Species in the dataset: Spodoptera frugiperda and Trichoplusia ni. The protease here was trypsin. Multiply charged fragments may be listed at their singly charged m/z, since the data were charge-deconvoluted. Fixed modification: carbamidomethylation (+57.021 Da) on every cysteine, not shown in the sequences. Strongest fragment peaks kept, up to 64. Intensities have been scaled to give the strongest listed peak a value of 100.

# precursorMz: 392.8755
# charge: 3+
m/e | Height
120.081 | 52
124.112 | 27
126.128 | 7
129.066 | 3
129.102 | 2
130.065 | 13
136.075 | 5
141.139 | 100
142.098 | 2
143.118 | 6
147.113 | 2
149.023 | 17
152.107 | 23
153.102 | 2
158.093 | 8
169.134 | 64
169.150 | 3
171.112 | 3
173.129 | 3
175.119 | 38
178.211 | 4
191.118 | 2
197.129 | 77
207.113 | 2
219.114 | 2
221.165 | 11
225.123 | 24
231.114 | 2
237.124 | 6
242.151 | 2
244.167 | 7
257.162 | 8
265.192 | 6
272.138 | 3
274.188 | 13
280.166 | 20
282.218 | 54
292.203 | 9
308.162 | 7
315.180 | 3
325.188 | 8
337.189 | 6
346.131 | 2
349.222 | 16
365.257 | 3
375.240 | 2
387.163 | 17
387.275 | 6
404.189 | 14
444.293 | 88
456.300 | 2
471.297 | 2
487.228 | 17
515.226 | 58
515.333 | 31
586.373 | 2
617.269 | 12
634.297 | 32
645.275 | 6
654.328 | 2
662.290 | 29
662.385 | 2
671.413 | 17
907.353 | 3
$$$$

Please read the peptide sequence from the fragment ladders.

The precursor ion (m/z 392.8755, charge 3+) has a neutral mass of 1175.605 Da.

y ladder, starting at 19.018 for water plus a proton, read from the C-terminus:
y1 175.119: +156.101 = R
y2 274.188: +99.069 = V
y3 387.275: +113.087 = L/I
y4 444.293: +57.018 = G
y5 515.333: +71.040 = A
Mass difference, last y ion to MH+: 661.28 = a gap that this step does not resolve

b series, read from the N-terminus, beginning at a proton (1.007):
b2 272.138: +271.131 = a gap, perhaps D + R
b3 387.163: +115.025 = D
b4 515.226: +128.063 = Q
b5 662.290: +147.064 = F

Sequence with mass gaps: <gap 271.131>DQFAGLVR. L stands for leucine or isoleucine, which have the same mass.

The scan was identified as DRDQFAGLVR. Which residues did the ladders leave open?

The gap of 271.131 is DR, calculated 271.128.
Calculated mass 1175.605 Da; observed 1175.605 Da.

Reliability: confident, 99%
Fragment ions:
- 444.293: y4+
- 515.226: b4+
- 120.081: imm(F)
- 175.119: y1+
- 634.297: a5+
- 515.333: y5+
- 662.290: b5+
- 387.163: b3+
- 487.228: a4+
- 274.188: y2+
- 257.162: y2-NH3+
- 158.093: y1-NH3+
- 387.275: y3+
- 645.275: b5-NH3+
- 272.138: b2+
- 242.151: int(AGL)